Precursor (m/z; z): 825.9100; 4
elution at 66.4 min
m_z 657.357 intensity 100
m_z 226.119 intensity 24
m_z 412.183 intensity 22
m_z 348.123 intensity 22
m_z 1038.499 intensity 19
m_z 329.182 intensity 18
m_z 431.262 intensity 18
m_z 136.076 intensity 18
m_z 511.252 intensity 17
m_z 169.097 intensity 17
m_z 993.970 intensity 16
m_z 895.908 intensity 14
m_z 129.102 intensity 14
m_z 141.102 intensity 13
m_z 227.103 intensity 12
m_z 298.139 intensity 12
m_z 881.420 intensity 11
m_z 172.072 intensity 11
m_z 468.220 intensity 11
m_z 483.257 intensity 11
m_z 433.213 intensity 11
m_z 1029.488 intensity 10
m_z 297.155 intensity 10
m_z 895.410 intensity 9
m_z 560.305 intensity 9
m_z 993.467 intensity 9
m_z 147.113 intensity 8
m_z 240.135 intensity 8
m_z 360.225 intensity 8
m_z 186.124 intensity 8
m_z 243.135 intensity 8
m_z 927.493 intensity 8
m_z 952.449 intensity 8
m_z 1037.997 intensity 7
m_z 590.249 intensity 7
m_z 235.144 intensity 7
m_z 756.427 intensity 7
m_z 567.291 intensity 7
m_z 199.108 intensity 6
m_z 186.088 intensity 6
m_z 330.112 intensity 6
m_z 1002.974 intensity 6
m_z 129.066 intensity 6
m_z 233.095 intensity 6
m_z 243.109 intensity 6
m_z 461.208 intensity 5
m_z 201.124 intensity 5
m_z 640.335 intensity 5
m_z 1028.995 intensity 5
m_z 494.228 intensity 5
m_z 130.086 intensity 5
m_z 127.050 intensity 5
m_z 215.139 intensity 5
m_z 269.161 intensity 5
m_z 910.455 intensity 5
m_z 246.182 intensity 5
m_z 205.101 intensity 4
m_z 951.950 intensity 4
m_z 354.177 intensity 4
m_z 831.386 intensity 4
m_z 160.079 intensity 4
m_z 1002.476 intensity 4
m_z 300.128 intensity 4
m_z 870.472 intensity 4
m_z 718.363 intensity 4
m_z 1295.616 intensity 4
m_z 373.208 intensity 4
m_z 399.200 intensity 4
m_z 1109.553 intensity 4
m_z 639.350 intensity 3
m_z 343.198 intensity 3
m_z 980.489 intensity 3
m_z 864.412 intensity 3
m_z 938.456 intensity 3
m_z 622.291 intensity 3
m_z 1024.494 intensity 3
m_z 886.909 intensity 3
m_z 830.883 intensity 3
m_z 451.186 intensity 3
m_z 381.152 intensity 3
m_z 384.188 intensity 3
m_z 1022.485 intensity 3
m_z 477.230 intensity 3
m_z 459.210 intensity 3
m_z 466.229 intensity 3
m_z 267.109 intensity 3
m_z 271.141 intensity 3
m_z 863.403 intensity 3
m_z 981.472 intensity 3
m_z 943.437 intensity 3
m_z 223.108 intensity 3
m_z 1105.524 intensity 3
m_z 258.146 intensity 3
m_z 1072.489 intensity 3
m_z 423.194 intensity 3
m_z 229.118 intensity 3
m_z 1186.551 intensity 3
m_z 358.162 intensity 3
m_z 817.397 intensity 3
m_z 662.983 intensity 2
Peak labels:
* 147.11 = y1 +K
* 246.18 = y2 +V
* 360.23 = y3 +N
* 431.26 = y4 +A
* 560.31 = y5 +E
* 657.36 = y6 +P
* 329.18 = y6^2
* 756.43 = y7 +V
* 870.47 = y8 +N
* 927.49 = y9 +G
* 233.10 = b2 +MT
* 348.12 = b3 +D
* 461.21 = b4 +I
* 590.25 = b5 +E
* 830.88 = b14^2
* 895.41 = b15^2 +E
* 951.95 = b16^2 +I
* 1002.48 = b17^2 +T
* 1038.00 = b18^2 +A
* 129.10 = y1-H2O
* 130.09 = y1-NH3
* 343.20 = y3-NH3
* 639.35 = y6-H2O
* 640.34 = y6-NH3
* 910.46 = y9-NH3
* 1109.55 = y12-NH3
* 330.11 = b3-H2O
* 863.40 = b7-H2O
* 943.44 = b16-NH3^2
* 993.47 = b17-H2O^2
* 993.97 = b17-NH3^2
* 1029.00 = b18-H2O^2
* 1029.49 = b18-NH3^2
* 205.10 = a2
* 433.21 = a4
* 129.07 = int AG
* 141.10 = int AP-CO
* 169.10 = int AP
* 172.07 = int GN
* 186.09 = int AN
* 199.11 = int PE-CO
* 201.12 = int DI-CO
* 215.14 = int IT
* 226.12 = int PAG
* 227.10 = int PE
* 229.12 = int DI
* 240.14 = int APA
* 243.11 = int QN
* 243.14 = int IE
* 258.15 = int EK
* 267.11 = int HE
* 271.14 = int GNV
* 297.16 = int APAG
* 298.14 = int PEA
* 354.18 = int PAGAG
* 358.16 = int DIE
* 381.15 = int NHE
* 412.18 = int PEAN
* 451.19 = int YSAE
* 459.21 = int TDIE
* 468.22 = int PAGAGN
* 511.25 = int PEANV
* 136.08 = imm(Y)
* 831.39 = b14^2+i
* 864.41 = b7-H2O+i
* 895.91 = b15^2+i
* 952.45 = b16^2+i
* 1002.97 = b17^2+i
* 1038.50 = b18^2+i
Peptide: MTDIEKYSAELQNHEITAPAGAGNVPEANVK isolated at M+3 - 98%
Calculated mass: 3296.5983 Da
Backbone bonds with an ion: 18 of 30
Protein's organism: Treponema denticola
Measured neutral mass: 3299.611 Da (M+3 peak)

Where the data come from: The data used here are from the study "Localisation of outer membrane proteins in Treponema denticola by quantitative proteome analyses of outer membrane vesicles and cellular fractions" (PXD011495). Source organism: Treponema denticola ATCC 35405. Label-free proteomics of Treponema denticola outer membrane vesicles and cellular fractions to localise outer membrane proteins and lipoproteins. Whole cell samples are compared with other fractions across replicates. Sample details: strain: ATCC 35405. The protease here was trypsin. Instrument and fragmentation method: Q Exactive, HCD.